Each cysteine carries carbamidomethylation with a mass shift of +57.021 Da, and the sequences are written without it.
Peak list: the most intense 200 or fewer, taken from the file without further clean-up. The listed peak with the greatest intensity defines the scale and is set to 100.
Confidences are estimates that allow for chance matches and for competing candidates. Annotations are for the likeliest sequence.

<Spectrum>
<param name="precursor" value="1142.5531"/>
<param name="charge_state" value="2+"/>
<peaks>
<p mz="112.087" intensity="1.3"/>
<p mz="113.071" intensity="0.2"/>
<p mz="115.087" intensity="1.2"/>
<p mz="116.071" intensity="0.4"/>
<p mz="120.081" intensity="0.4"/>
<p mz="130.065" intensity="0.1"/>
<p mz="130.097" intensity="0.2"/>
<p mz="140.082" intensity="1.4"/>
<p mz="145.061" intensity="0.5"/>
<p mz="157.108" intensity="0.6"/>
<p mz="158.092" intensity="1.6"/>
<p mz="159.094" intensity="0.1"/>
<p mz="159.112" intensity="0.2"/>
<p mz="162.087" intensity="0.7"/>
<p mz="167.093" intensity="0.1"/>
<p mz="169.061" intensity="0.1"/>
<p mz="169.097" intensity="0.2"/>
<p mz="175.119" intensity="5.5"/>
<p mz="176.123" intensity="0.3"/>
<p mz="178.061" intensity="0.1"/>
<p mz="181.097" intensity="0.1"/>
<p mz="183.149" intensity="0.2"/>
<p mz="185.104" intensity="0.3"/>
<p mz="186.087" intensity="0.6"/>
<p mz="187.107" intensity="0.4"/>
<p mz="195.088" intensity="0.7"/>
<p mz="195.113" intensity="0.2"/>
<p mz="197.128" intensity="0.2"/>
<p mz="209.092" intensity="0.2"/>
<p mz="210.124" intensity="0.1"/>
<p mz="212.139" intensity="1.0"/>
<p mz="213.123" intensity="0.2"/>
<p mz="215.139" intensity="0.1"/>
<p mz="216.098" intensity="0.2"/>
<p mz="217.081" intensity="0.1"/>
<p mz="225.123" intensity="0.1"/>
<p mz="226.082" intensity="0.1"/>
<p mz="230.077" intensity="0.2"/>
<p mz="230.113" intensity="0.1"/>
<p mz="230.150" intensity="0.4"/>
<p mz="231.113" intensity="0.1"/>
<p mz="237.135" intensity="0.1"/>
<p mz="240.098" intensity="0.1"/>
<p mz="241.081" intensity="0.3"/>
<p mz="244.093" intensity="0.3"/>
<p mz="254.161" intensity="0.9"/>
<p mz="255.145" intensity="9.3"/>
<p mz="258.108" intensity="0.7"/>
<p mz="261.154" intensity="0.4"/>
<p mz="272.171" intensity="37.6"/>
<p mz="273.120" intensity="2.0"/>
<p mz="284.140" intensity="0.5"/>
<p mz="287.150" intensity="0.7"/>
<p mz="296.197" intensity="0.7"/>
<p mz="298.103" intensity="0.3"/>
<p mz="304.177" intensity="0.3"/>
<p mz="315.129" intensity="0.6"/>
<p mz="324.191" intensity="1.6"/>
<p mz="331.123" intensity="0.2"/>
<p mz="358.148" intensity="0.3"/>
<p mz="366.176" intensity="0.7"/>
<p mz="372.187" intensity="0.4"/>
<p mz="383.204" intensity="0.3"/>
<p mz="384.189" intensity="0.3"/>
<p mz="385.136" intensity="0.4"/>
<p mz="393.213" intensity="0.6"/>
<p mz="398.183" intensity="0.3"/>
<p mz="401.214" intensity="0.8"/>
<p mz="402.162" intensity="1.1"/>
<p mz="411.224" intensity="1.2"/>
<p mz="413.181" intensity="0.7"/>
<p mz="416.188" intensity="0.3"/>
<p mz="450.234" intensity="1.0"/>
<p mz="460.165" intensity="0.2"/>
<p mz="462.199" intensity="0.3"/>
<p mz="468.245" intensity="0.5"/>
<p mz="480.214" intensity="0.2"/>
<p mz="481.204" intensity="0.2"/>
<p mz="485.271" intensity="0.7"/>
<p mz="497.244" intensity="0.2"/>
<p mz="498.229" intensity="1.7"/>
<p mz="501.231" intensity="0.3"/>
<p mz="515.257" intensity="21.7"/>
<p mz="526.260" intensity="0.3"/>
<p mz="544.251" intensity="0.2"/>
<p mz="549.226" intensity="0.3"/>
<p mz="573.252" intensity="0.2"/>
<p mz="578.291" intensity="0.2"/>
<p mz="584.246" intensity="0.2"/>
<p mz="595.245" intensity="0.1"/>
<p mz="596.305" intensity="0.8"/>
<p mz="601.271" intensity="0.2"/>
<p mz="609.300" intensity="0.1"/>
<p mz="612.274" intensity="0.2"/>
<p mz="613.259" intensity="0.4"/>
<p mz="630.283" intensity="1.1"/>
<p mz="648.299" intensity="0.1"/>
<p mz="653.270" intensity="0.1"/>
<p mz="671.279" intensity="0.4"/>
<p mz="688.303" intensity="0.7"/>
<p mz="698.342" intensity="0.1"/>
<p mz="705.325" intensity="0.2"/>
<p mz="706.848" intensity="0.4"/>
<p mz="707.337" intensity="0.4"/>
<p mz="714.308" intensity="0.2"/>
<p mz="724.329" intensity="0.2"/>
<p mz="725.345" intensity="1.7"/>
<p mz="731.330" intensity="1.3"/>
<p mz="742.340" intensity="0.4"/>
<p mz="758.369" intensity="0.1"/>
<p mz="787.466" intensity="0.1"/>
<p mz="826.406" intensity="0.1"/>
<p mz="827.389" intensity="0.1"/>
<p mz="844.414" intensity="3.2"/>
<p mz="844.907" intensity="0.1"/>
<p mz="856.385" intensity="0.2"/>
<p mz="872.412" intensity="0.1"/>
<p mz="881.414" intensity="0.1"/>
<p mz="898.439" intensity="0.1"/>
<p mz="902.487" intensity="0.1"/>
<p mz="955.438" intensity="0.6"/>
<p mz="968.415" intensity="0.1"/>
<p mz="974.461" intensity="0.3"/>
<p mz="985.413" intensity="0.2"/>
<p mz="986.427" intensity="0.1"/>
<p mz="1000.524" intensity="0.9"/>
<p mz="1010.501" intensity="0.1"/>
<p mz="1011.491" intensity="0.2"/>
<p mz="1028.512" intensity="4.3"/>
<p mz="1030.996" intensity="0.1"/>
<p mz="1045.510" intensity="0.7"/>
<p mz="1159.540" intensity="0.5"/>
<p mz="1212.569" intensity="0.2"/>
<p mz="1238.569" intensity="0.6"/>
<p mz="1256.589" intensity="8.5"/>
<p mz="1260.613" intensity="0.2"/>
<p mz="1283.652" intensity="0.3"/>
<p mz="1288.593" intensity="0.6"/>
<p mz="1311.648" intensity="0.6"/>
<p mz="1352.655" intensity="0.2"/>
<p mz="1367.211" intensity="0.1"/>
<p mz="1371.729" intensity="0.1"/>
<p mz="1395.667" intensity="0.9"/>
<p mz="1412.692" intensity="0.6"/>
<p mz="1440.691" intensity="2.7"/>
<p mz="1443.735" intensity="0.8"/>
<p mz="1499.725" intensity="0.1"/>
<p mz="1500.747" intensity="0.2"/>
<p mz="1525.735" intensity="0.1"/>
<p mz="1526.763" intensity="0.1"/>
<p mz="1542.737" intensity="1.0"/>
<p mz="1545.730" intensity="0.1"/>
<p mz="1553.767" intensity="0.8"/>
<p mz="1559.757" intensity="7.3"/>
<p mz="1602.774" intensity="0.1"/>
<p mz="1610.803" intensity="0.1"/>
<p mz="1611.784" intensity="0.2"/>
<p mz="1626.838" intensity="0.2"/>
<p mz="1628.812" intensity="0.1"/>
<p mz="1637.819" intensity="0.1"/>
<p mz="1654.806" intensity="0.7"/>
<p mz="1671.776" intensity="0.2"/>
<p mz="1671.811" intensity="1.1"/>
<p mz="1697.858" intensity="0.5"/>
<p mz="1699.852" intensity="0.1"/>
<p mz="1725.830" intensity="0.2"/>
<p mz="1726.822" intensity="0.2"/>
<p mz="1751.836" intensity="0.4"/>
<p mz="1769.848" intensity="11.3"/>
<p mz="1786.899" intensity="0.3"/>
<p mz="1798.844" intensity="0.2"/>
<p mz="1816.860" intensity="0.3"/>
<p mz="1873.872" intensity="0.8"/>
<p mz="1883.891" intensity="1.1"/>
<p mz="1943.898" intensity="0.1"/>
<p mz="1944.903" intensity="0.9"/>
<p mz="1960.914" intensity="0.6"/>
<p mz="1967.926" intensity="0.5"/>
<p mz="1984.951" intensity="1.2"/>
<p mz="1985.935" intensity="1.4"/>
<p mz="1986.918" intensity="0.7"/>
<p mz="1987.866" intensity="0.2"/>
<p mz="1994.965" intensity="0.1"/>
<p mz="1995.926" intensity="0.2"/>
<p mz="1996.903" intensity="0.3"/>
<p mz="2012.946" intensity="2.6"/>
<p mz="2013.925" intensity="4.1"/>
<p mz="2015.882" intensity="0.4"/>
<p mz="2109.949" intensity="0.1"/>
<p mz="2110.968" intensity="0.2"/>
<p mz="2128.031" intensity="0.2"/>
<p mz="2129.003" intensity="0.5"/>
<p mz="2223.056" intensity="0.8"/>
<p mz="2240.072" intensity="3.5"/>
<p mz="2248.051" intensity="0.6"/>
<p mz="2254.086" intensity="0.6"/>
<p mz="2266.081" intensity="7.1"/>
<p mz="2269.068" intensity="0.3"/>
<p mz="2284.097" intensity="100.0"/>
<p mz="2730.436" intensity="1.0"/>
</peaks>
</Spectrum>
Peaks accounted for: y1 = 175.12 | y2 = 272.17 | y3 = 401.21 | y4 = 515.26 | y5 = 630.28 | y6 = 731.33 | y7 = 844.41 | y9 = 1159.54 | y10 = 1256.59 | y11 = 1412.69 | y11++ = 706.85 | y12 = 1559.76 | y14 = 1816.86 | y15 = 1873.87 | y16 = 1960.91 | b2 = 225.12 | b3 = 324.19 | b4 = 411.22 | b5 = 468.25 | b6 = 596.31 | b7 = 725.35 | b8 = 872.41 | b9 = 1028.51 | b11 = 1311.65 | b12 = 1440.69 | b13 = 1553.77 | b14 = 1654.81 | b15 = 1769.85 | b16 = 1883.89 | b17 = 2012.95 | y1-H2O = 157.11 | y1-NH3 = 158.09 | y2-H2O = 254.16 | y2-NH3 = 255.15 | y3-H2O = 383.20 | y3-NH3 = 384.19 | y4-H2O = 497.24 | y4-NH3 = 498.23 | y5-H2O = 612.27 | y5-NH3 = 613.26 | y6-NH3 = 714.31 | y7-H2O = 826.41 | y7-NH3 = 827.39 | y8-H2O = 955.44 | y10-H2O = 1238.57 | y11-NH3 = 1395.67 | y11-NH3++ = 698.34 | y12-NH3 = 1542.74 | y13-NH3 = 1671.78 | y14-H2O = 1798.84 | y16-NH3 = 1943.90 | b4-H2O = 393.21 | b5-H2O = 450.23 | b6-H2O = 578.29 | b7-H2O = 707.34 | b9-H2O = 1010.50 | b9-NH3 = 1011.49 | b15-H2O = 1751.84 | a2 = 197.13 | a3 = 296.20 | a9 = 1000.52 | a11 = 1283.65 | prec = 2284.10 | SG internal = 145.06 | VS-CO internal = 159.11 | VS-H2O internal = 169.10 | GQ internal = 186.09 | VS internal = 187.11 | LT internal = 215.14 | NE-CO internal = 216.10 | TD internal = 217.08 | NE-H2O internal = 226.08 | DN internal = 230.08 | QE-CO internal = 230.11 | QE-H2O internal = 240.10 | NE internal = 244.09 | QE internal = 258.11 | SGQ internal = 273.12 | PW internal = 284.14 | FR internal = 304.18 | GQE internal = 315.13 | TDN internal = 331.12 | VSGQ internal = 372.19 | SGQE internal = 402.16 | PWE internal = 413.18 | TDNE internal = 460.17 | GQEF internal = 462.20 | PWELTD internal = 742.34 | R-NH3 immonium = 112.09 | F immonium = 120.08 | y1-NH3 isotope = 159.09 | y1 isotope = 176.12
ID: [-17.0265]-QLVSGQEFRPWELTDNEPR, 0.99
Monoisotopic mass: 2283.0920 Da
Cleavages seen: 17 of 18
Precursor neutral mass: 2283.092 Da

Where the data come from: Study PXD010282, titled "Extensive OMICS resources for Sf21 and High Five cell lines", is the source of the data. Organisms in this study: Spodoptera frugiperda and Trichoplusia ni. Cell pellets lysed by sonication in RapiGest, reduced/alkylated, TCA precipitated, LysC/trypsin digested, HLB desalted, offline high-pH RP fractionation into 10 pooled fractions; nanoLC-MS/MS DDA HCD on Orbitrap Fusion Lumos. The digest was prepared with trypsin. Fragment peaks have been charge-reduced to 1+ wherever their charge could be determined.